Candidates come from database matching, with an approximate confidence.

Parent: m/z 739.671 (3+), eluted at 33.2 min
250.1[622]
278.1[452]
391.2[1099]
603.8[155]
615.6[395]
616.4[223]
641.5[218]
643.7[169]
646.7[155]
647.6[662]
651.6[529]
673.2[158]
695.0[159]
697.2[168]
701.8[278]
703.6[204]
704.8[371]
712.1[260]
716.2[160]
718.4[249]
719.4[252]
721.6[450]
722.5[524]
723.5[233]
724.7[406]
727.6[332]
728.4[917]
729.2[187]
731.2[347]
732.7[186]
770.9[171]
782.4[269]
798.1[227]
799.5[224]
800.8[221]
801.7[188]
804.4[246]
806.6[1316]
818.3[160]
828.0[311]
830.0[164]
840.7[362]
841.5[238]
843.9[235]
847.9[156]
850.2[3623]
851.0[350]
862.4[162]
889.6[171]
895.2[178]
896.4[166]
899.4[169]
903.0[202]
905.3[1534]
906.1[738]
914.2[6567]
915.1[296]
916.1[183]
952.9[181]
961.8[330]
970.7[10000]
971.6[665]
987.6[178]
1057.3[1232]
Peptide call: NYIQSFYANEFHSEENPK (confidence 0.99)
PTMs: none
Elemental formula: C100H137N25O33
Monoisotopic mass: 2215.9811 Da
Species: Mesomycoplasma hyopneumoniae
Observed mass: 2215.991 Da
Stretches of unproven order: N1-Y2, F6-Y7, A8-H12, S13-K18
Assignments: 250.1 [a2], 278.1 [b2], 391.2 [b3], 651.6 [y11^2], 703.6 [y6], 806.6 [y13^2], 850.2 [y14^2], 905.3 [y15-18^2 or y15-17^2], 914.2 [y15^2], 970.7 [y16^2]

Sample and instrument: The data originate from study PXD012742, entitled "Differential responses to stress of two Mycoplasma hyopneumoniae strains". Species listed for the study: Mesomycoplasma hyopneumoniae J and Mesomycoplasma hyopneumoniae 7448. Experimental condition: strain: 7448; treatment: control (no stress). For digestion, trypsin was used. Tandem mass spectra were obtained on LTQ Orbitrap Elite by means of CID fragmentation. Fragment masses are of low resolution, good to about 0.5 m/z.